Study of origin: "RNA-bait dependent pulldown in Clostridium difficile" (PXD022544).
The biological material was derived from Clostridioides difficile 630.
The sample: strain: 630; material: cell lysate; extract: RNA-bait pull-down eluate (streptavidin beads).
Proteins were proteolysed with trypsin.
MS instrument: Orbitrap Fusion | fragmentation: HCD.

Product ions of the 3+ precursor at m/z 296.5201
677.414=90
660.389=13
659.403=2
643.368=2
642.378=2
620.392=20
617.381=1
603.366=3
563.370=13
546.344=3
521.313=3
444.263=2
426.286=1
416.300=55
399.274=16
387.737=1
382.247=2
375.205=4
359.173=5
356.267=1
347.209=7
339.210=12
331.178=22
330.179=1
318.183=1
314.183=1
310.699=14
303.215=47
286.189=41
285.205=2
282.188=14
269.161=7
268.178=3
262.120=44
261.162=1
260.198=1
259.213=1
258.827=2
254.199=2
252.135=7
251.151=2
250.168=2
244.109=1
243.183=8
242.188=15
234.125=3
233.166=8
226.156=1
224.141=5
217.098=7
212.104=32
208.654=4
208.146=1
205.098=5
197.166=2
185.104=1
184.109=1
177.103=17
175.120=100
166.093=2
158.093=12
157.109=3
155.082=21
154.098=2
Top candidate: IPGGFLKR
Reliability: 99%
Mods: none
Mass error: -0.5 ppm
Bond coverage: 7 of 7
Precursor neutral mass: 886.538 Da
Residues the ladder does not order: none
What each peak is: y_1 at 175.120, y_2 at 303.215, y_3 at 416.300, y_3++ at 208.654, y_4 at 563.370, y_4++ at 282.188, y_5 at 620.392, y_5++ at 310.699, y_6 at 677.414, y_6++ at 339.210, y_7++ at 387.737, y_7+++ at 258.827, y_1-H2O at 157.109, y_1-NH3 at 158.093, y_2-H2O at 285.205, y_2-NH3 at 286.189, y_3-NH3 at 399.274, y_4-NH3 at 546.344, y_5-NH3 at 603.366, y_6-NH3 at 660.389, int. PG at 155.082, int. GF-CO at 177.103, int. GF at 205.098, int. PGG at 212.104, int. FL-CO at 233.166, int. LK at 242.188, int. FL at 261.162, int. GGF at 262.120, int. GFL at 318.183, int. PGGF at 359.173, int. GGFL at 375.205